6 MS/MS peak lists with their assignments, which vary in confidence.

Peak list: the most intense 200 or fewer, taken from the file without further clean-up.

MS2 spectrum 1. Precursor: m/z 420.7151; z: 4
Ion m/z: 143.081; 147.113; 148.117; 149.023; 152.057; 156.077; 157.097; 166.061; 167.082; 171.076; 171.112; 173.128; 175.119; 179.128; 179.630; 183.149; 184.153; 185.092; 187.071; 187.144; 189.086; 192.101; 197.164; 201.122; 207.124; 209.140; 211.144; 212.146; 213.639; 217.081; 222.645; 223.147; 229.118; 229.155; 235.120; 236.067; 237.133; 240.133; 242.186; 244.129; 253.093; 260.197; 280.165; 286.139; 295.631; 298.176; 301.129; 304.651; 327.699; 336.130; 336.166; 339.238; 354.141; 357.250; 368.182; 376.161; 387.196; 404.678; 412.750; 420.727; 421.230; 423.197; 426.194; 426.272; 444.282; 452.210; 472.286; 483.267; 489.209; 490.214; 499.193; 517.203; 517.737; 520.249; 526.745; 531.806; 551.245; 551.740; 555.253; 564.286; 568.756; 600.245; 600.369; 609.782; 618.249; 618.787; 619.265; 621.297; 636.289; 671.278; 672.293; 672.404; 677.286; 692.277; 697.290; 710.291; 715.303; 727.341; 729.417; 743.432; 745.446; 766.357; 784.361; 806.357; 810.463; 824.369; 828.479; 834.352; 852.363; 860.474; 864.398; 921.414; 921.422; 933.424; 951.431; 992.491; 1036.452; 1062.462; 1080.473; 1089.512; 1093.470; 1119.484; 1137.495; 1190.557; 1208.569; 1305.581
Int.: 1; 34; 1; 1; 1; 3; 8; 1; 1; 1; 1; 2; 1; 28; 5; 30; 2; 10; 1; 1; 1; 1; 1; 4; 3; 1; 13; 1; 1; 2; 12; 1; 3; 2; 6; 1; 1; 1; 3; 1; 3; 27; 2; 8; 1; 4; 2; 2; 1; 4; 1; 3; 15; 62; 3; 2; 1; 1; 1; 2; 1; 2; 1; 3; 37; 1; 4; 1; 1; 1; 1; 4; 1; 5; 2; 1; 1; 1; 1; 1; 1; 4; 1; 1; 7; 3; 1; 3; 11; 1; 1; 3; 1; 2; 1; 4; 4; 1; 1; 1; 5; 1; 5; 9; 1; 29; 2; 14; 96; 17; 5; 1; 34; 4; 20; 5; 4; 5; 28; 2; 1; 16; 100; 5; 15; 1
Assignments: 147.113 [y1], 260.197 [y2], 357.250 [y3], 179.128 [y3^2+], 444.282 [y4], 222.645 [y4^2+], 600.369 [y6], 729.417 [y7], 828.479 [y8], 531.806 [y10^2+], 217.081 [b2], 354.141 [b3], 517.203 [b4], 618.249 [b5], 715.303 [b6], 852.363 [b7], 951.431 [b8], 1080.473 [b9], 1137.495 [b10], 618.787 [b11^2+], 242.186 [y2-H2O], 339.238 [y3-H2O], 426.272 [y4-H2O], 213.639 [y4-H2O^2+], 336.130 [b3-H2O], 499.193 [b4-H2O], 600.245 [b5-H2O], 697.290 [b6-H2O], 834.352 [b7-H2O], 933.424 [b8-H2O], 1062.462 [b9-H2O], 1119.484 [b10-H2O], 609.782 [b11-H2O^2+], 1305.581 [b12-H2O], 189.086 [a2], 489.209 [a4], 824.369 [a7], 157.097 [int GV], 167.082 [int SP-H2O], 183.149 [int PL-CO], 185.092 [int SP], 187.071 [int EG], 201.122 [int VE-CO], 207.124 [int PH-CO], 209.140 [int HV-CO], 211.144 [int PL], 229.118 [int VE], 235.120 [int PH], 237.133 [int HV], 244.129 [int GVS], 253.093 [int N(+0.98)H], 280.165 [int SPL-H2O], 286.139 [int VEG], 298.176 [int SPL], 301.129 [int HY], 336.166 [int TPH], 423.197 [int HVEG], 520.249 [int PHVEG], 148.117 [y1 M+1], 179.630 [y3^2+ M+1], 184.153 [int PL-CO M+1], 212.146 [int PL M+1], 223.147 [y4^2+ M+1]
Peptide call: TN(+0.98)HYTPHVEGVSPLK
Reliability: 0.95

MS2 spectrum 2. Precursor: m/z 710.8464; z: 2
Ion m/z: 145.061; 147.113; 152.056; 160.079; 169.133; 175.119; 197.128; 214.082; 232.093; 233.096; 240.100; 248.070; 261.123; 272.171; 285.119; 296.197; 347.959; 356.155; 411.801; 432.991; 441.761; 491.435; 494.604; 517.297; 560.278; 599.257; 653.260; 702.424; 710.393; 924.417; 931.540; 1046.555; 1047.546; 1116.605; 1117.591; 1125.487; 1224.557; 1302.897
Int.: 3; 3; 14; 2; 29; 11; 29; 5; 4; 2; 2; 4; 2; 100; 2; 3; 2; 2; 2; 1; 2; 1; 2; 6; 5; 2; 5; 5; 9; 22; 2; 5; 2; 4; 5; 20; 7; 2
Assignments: 175.119 [y1], 272.171 [y2], 924.417 [y7], 1125.487 [y9], 1224.557 [y10], 197.128 [b2], 296.197 [b3], 169.133 [a2], 261.123 [int PY], 653.260 [int PYNYD]
Peptide call: PVVSNPYNYDPR
Reliability: 0.75

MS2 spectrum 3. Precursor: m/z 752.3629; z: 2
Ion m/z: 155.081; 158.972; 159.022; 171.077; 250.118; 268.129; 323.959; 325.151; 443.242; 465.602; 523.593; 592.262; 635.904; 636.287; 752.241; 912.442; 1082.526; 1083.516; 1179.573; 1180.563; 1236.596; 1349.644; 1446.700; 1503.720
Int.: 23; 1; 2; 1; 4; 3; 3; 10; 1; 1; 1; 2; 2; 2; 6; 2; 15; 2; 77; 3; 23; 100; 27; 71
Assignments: 443.242 [y5], 912.442 [y10], 1082.526 [y12], 1179.573 [y13], 1236.596 [y14], 1349.644 [y15], 1446.700 [y16], 155.081 [b2], 268.129 [b3], 325.151 [b4], 250.118 [b3-H2O], 1503.720 [precursor], 171.077 [int P(+15.99)G]
Peptide call: GPP(+15.99)GPP(+15.99)GGP(+15.99)GELGGPGR
Reliability: 0.35

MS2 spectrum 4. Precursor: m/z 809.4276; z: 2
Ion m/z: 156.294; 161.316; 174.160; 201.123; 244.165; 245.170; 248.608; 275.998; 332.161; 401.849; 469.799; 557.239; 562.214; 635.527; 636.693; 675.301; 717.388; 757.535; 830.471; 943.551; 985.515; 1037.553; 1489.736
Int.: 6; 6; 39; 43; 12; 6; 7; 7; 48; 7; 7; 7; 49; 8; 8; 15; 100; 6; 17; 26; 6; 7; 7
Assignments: 717.388 [y6], 830.471 [y7], 943.551 [y8], 332.161 [b3], 562.214 [b5], 675.301 [b6]
Peptide call: (+27.99)-GFVDDIIIPSETRK
Reliability: 0.40

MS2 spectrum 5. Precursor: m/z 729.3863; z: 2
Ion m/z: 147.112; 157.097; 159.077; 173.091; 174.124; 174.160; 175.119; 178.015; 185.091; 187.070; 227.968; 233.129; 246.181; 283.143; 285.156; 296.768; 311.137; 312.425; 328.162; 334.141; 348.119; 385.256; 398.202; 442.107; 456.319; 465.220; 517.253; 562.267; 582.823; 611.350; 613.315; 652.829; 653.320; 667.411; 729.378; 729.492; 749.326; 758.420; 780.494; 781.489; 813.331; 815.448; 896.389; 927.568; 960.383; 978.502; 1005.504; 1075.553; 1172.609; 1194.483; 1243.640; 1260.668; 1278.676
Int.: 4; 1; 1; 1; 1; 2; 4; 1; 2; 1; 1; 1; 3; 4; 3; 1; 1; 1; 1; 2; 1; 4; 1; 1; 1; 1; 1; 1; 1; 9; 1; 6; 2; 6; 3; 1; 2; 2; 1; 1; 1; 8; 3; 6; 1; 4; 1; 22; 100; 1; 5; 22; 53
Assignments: none
Peptide call: no reliable match

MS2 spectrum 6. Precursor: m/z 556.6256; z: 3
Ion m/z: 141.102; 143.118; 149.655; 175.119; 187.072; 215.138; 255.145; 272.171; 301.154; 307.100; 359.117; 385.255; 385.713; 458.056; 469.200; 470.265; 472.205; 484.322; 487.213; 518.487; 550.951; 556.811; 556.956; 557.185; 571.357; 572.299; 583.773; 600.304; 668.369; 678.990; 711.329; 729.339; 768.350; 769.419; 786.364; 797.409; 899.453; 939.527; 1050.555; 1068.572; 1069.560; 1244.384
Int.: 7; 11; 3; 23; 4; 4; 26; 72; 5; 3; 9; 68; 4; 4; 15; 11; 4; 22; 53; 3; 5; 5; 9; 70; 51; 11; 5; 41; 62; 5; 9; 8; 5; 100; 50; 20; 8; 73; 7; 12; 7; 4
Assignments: 175.119 [y1], 272.171 [y2], 385.255 [y3], 484.322 [y4], 571.357 [y5], 668.369 [y6], 769.419 [y7], 939.527 [y9], 470.265 [y9^2+], 1068.572 [y10], 301.154 [b3], 487.213 [b5], 600.304 [b6], 729.339 [b7], 786.364 [b8], 899.453 [b9], 255.145 [y2-NH3], 1050.555 [y10-H2O], 469.200 [b5-H2O], 711.329 [b7-H2O], 768.350 [b8-H2O], 583.773 [b12-H2O^2+], 572.299 [a6], 550.951 [precursor-NH3^3+], 187.072 [int GE], 215.138 [int LT], 359.117 [int GDGE]
Peptide call: KGDGEIEGLTD(-18.01)SVLPR
Reliability: 0.90

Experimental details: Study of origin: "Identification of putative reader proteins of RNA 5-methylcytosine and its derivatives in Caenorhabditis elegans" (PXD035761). This sample is of Caenorhabditis elegans origin. The sample was digested using trypsin. MS instrument: Q Exactive. Fragment peaks have been charge-reduced to 1+ wherever their charge could be determined.